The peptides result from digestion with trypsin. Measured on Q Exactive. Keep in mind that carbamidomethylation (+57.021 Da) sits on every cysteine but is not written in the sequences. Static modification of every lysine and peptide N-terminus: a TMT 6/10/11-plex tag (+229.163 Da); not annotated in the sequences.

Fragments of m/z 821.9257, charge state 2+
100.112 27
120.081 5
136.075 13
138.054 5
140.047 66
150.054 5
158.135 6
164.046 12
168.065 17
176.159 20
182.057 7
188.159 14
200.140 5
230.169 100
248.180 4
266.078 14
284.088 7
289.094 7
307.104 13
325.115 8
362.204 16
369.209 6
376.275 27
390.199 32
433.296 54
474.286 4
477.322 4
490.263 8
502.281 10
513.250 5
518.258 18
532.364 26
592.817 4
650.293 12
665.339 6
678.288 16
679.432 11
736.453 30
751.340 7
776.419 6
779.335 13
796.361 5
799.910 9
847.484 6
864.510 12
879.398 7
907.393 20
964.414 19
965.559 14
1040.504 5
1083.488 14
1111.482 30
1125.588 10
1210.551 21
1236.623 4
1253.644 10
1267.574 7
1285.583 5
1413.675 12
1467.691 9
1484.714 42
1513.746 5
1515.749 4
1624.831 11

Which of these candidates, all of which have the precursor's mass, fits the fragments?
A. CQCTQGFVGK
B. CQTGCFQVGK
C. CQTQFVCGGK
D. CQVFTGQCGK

The answer is A. Ion matches (b and y): 18 for A, 10 for B, 8 for C and 8 for D.

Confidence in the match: firm, 99%
Labelled peaks: 120.081 -> immonium F | 230.169 -> tag ion | 289.094 -> int(QC) | 362.204 -> a1+ | 376.275 -> y1+ | 390.199 -> b1+ | 433.296 -> y2+ | 490.263 -> a2+ | 518.258 -> b2+ | 532.364 -> y3+ | 650.293 -> a3+ | 678.288 -> b3+ | 679.432 -> y4+ | 736.453 -> y5+ | 751.340 -> a4+ | 779.335 -> b4+ | 847.484 -> y6-NH3+ | 864.510 -> y6+ | 879.398 -> a5+ | 907.393 -> b5+ | 964.414 -> b6+ | 965.559 -> y7+ | 1083.488 -> a7+ | 1111.482 -> b7+ | 1125.588 -> y8+ | 1210.551 -> b8+ | 1236.623 -> y9-NH3+ | 1253.644 -> y9+ | 1267.574 -> b9+